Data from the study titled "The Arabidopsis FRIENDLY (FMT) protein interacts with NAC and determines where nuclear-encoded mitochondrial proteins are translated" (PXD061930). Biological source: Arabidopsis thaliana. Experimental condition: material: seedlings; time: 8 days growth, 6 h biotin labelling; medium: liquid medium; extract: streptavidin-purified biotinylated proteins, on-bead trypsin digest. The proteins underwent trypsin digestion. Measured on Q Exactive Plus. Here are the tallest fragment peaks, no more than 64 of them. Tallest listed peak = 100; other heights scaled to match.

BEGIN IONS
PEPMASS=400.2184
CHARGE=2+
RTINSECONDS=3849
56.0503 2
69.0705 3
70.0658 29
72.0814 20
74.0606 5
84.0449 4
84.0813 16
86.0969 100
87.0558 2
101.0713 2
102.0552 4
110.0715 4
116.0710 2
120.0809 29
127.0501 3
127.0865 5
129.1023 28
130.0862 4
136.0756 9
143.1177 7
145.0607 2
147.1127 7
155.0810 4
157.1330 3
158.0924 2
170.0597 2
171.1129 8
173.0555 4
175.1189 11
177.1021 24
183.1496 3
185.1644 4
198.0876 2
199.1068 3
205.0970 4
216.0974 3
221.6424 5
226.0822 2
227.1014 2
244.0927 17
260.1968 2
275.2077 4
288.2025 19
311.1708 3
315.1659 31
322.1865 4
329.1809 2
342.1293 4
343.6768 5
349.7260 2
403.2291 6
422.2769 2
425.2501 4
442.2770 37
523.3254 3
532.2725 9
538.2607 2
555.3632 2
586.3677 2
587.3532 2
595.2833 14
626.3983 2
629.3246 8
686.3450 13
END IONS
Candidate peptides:
* LGPEDLR (secure, 99%)
Mods: none | Mass error: -1.6 ppm | Explained intensity: 48% | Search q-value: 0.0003
Labelled peaks:
- 70.0658: immonium P
- 84.0449: immonium E-H2O
- 86.0969: immonium L/I
- 102.0552: immonium E
- 127.0865: GP-CO internal
- 143.1177: a2
- 155.0810: GP internal
- 158.0924: y1-NH3
- 171.1129: b2
- 175.1189: y1
- 199.1068: PE-CO internal
- 227.1014: PE internal
- 288.2025: y2
- 315.1659: y5++
- 342.1293: PED internal
- 343.6768: y6++
- 403.2291: y3
- 532.2725: y4
- 629.3246: y5
- 686.3450: y6